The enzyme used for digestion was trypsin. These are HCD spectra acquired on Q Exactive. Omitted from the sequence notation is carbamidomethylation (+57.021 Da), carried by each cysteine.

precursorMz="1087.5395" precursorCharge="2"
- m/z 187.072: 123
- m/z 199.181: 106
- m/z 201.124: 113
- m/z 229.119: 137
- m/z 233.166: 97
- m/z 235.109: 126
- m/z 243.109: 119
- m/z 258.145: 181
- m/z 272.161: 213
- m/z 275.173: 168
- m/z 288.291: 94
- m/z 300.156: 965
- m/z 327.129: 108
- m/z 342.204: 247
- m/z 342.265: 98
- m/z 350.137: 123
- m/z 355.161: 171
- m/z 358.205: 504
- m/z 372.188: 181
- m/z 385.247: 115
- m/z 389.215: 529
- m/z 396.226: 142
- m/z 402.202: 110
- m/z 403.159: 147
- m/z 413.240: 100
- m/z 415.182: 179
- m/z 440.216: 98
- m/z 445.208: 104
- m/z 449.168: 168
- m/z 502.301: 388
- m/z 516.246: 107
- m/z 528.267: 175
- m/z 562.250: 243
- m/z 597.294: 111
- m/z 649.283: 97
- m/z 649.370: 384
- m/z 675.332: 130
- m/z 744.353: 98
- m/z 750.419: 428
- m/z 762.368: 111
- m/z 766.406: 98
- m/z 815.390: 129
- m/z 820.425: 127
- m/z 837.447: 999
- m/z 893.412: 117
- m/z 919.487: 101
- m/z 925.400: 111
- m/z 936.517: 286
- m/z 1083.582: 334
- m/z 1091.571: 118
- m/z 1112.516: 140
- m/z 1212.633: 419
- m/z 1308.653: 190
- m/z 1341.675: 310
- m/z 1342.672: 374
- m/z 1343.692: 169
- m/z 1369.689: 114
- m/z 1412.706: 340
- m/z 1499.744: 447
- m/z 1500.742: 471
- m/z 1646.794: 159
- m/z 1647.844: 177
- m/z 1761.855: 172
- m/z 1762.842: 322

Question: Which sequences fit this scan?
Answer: ADIIDFSAEEFVSTFLNQK
Reliability: very high
Other contenders: none found

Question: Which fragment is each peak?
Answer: b2 at 187.072 | internal DI-CO at 201.124 | internal DI at 229.119 | internal FS at 235.109 | internal NQ at 243.109 | y2-NH3 at 258.145 | a3 at 272.161 | y2 at 275.173 | b3 at 300.156 | internal DII at 342.204 | internal DFS at 350.137 | y3-NH3 at 372.188 | a4 at 385.247 | y3 at 389.215 | b4 at 413.240 | y4 at 502.301 | b5 at 528.267 | y5 at 649.370 | b6 at 675.332 | b7-H2O at 744.353 | y6 at 750.419 | b7 at 762.368 | b8-H2O at 815.390 | y7-NH3 at 820.425 | y7 at 837.447 | y8-NH3 at 919.487 | y8 at 936.517 | y9 at 1083.582 | y10 at 1212.633 | y11 at 1341.675 | y11 iso1 at 1342.672 | y12 at 1412.706 | y13 at 1499.744 | y13 iso1 at 1500.742 | y14 at 1646.794 | y15 at 1761.855

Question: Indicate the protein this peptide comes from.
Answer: (thale cress) hypothetical protein (At4g07820, A0A654FMC7, Arabidopsis thaliana), residues 83 to 101.

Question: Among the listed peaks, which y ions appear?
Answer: y2, y3, y4, y5, y6, y7, y8, y9, y10, y11, y12, y13, y14 and y15.

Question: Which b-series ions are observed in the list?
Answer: b2, b3, b4, b5, b6 and b7.

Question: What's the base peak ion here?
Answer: The ion at m/z 837.447 is y7, corresponding to the last 7 residues (STFLNQK), charge 1+.